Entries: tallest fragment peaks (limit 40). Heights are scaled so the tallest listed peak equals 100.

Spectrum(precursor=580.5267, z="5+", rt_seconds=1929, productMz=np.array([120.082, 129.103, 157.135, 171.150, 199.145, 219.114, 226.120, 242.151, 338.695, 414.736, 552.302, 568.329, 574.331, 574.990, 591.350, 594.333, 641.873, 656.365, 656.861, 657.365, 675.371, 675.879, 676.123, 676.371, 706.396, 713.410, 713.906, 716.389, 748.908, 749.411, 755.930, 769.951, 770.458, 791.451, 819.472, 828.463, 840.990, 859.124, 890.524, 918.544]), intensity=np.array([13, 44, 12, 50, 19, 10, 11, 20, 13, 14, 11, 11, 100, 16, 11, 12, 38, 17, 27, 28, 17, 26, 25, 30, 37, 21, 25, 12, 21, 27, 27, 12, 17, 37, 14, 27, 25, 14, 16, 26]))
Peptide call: VVSDKM(+15.99)DKTVVVAVETLVRHPLYQR, fairly confident
Elemental formula: C128H216N36O38S
Monoisotopic mass: 2897.5797 Da
Bond coverage: 9 of 24
Fragment ions: 676.371 = y5, 338.695 = y5 2+, 591.350 = y9 2+, 641.873 = y10 2+ +T, 706.396 = y11 2+ +E, 755.930 = y12 2+ +V, 791.451 = y13 2+ +A, 840.990 = y14 2+ +V, 890.524 = y15 2+ +V, 199.145 = b2 +VV, 171.150 = a2

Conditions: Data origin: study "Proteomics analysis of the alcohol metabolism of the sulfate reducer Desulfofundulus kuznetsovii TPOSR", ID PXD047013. The sample is from Desulfofundulus sp. TPOSR. Sample conditions: strain: TPOSR (DSM 110707); genome: GCF_011393055.1; material: cells; treatment: lactate (20 mM) as electron donor; time: mid-exponential phase. The enzyme used for digestion was trypsin. Instrument: Orbitrap Exploris 480, HCD.